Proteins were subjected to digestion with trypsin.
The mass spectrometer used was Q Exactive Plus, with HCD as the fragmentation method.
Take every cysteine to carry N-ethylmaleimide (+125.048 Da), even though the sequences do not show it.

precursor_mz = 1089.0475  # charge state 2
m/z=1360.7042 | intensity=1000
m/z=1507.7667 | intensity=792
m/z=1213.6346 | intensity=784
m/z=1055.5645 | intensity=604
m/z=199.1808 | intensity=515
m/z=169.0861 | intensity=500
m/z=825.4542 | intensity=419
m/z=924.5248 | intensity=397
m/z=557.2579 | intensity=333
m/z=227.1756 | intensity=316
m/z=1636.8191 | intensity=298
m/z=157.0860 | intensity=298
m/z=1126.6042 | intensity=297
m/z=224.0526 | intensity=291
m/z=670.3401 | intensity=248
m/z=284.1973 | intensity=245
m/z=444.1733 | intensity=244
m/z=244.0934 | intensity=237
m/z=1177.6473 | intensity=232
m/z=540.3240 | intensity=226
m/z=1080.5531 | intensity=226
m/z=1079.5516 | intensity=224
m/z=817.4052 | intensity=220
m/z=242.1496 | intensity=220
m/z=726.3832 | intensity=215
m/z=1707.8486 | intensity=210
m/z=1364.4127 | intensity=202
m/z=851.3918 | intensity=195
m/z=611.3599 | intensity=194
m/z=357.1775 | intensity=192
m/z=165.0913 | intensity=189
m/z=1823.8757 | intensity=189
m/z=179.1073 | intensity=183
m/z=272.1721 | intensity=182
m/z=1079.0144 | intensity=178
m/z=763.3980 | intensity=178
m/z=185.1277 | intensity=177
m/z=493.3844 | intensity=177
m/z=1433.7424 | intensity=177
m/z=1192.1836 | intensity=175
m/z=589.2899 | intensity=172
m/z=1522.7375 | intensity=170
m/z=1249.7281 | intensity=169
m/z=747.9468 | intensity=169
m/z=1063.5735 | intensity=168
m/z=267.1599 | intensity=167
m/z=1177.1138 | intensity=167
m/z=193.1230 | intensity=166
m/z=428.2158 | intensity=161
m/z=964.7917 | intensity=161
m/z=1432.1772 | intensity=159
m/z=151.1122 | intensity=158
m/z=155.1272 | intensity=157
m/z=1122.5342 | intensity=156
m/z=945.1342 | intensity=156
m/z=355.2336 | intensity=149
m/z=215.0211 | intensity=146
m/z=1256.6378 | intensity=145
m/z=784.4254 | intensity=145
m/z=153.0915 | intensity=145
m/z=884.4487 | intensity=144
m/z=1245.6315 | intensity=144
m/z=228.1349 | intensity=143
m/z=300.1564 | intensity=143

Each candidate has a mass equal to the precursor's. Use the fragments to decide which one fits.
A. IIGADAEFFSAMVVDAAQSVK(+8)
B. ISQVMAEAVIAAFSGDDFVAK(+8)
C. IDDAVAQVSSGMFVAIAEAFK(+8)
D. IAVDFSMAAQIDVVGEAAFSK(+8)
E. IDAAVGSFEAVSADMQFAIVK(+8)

Answer: A (IIGADAEFFSAMVVDAAQSVK(+8)).

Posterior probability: 90%
Fragment assignments:
* 155.1272 = y1
* 540.3240 = y5
* 611.3599 = y6
* 726.3832 = y7
* 825.4542 = y8
* 924.5248 = y9
* 1055.5645 = y10
* 1126.6042 = y11
* 1213.6346 = y12
* 1360.7042 = y13
* 1507.7667 = y14
* 1636.8191 = y15
* 1707.8486 = y16
* 227.1756 = b2
* 284.1973 = b3
* 355.2336 = b4
* 670.3401 = b7
* 817.4052 = b8
* 199.1808 = a2
* 1080.5531 = parent-NH3++
* 242.1496 = internal IGA
* 244.0934 = internal GAD
* 357.1775 = internal IGAD